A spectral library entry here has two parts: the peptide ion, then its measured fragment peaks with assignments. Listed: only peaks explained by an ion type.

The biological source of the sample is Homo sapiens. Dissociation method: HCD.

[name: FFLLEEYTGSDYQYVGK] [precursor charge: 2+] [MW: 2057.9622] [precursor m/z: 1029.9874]
mass	Rel. Int.	ion
101.071	8	Q immonium
102.056	4	E immonium
120.081	63	F immonium
129.103	23	y1-H2O
130.087	8	y1-NH3
136.076	17	Y immonium
147.113	15	y1
186.124	4	y2-H2O
199.181	9	int(LL-CO)
204.135	30	y2
227.176	9	int(LL)
243.134	13	int(LE)
259.092	4	int(EE)
261.159	9	int(FL)
267.150	66	a2
292.129	3	int(YQ)
295.144	100	b2
303.203	13	y3
356.218	5	int(LLE)
372.176	5	int(LEE)
374.244	3	int(FLL)
408.229	45	b3
466.266	19	y4
503.289	4	int(FLLE)
594.325	5	y5
757.388	17	y6
959.444	4	y8
960.447	4	y8 isotope
1016.470	32	y9
1117.522	33	y10
1280.579	24	y11
1409.621	13	y12
1538.673	19	y13
1651.737	4	y14
Est. probability: 99%

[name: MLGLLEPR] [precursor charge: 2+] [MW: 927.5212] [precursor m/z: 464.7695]
mass	Rel. Int.	ion
158.092	3	y1-NH3
175.120	15	y1
217.138	72	a2
245.133	18	b2
254.161	2	y2-H2O
255.146	12	y2-NH3
272.173	65	y2
284.199	4	int(LGL)
302.154	17	b3
401.216	6	y3
514.300	23	y4
627.385	6	y5
684.406	100	y6
797.491	15	y7
Est. probability: 99%

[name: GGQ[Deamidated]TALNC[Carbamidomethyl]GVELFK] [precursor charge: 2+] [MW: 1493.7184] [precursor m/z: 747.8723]
mass	Rel. Int.	ion
102.056	34	E immonium
115.051	35	b2
120.082	53	F immonium
129.103	38	y1-H2O
130.087	31	y1-NH3
133.044	20	C(cam) immonium
145.098	13	int(TA-CO)
147.114	51	y1
157.098	20	int(GV)
173.093	22	int(TA)
187.072	19	int(GQ[Deamidated])
213.088	38	int(Q[Deamidated]T-H2O)
216.099	13	a3
228.135	12	int(LN)
231.098	24	int(Q[Deamidated]T)
233.166	14	int(LF-CO)
244.094	48	b3
261.159	15	int(LF)
275.082	11	int(NC[Carbamidomethyl])
294.183	60	y2
327.132	29	b4-H2O
345.143	29	b4
398.169	49	b5-H2O
407.267	37	y3
416.179	40	b5
511.255	25	b6-H2O
518.304	11	y4-H2O
529.266	13	b6
536.313	44	y4
692.402	45	y6
852.433	48	y7
949.455	17	y8-NH3
966.477	100	y8
1079.561	77	y9
1150.599	40	y10
Est. probability: 99%